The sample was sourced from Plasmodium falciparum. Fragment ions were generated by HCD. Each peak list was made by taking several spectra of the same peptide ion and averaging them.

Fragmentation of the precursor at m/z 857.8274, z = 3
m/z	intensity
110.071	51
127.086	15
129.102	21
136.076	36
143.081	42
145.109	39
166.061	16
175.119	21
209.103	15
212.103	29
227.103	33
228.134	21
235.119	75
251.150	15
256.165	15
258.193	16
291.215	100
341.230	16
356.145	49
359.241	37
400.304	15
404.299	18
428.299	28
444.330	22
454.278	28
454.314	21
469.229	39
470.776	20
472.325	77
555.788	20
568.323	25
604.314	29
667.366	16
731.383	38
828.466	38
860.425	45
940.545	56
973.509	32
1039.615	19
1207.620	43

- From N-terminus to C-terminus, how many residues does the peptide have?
  A total of 19 residues.

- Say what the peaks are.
  291.215 y1 +K[+144.1021]
454.278 y2 +Y
568.323 y3 +N
731.383 y4 +Y
860.425 y5 +E
973.509 y6 +I
555.788 y7++ +H
1207.620 y8 +P
604.314 y8++
258.193 b1 +[+144.1021]-I
359.241 b2 +T
472.325 b3 +I
940.545 b7
1039.615 b8 +V
341.230 b2-H2O
454.314 b3-H2O
444.330 a3
227.103 int. PE
235.119 int. PH
251.150 int. HI
356.145 int. PEE
469.229 int. IPEE
667.366 int. PEELVV
110.071 imm H
136.076 imm Y
145.109 tag ion

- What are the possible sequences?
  {"[+144.1021]-ITIPEELVVLIPHIEYNYK[+144.1021]": "99%"}

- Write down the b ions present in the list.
  b1, b2, b3, b7 and b8.

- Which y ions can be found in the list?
  y1, y2, y3, y4, y5, y6, y7 and y8.

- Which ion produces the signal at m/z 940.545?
  m/z 940.545 corresponds to b7, i.e. the first 7 residues (ITIPEEL), charge 1+.